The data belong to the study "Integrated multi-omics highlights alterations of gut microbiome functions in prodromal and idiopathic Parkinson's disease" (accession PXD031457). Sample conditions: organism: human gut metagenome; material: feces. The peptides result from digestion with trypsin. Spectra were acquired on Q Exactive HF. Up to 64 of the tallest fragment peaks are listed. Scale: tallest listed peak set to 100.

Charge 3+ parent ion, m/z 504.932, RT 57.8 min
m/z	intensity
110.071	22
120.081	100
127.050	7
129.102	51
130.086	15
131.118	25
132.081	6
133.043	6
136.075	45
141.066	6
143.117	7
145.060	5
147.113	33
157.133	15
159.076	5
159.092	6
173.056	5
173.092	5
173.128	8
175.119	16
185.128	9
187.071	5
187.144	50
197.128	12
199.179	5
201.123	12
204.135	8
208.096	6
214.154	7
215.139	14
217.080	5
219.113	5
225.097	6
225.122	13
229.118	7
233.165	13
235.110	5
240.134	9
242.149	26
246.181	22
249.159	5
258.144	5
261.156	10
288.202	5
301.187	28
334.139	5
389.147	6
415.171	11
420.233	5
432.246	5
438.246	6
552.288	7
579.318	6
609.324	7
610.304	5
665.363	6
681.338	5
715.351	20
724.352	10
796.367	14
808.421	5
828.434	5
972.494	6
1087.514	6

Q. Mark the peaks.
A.
110.071  imm(H)
129.102  y1-H2O
130.086  y1-NH3
136.075  imm(Y)
147.113  y1
204.135  y2
214.154  a2
225.122  b2-NH3
240.134  internal GSI-H2O
242.149  b2
258.144  internal GSI
301.187  y3
415.171  internal YNH
420.233  y4-H2O
438.246  y4
552.288  y5
715.351  y6
828.434  y7
972.494  y9
1087.514  y10

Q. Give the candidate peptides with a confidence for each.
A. LQLADGSIYNHPGK (0.99)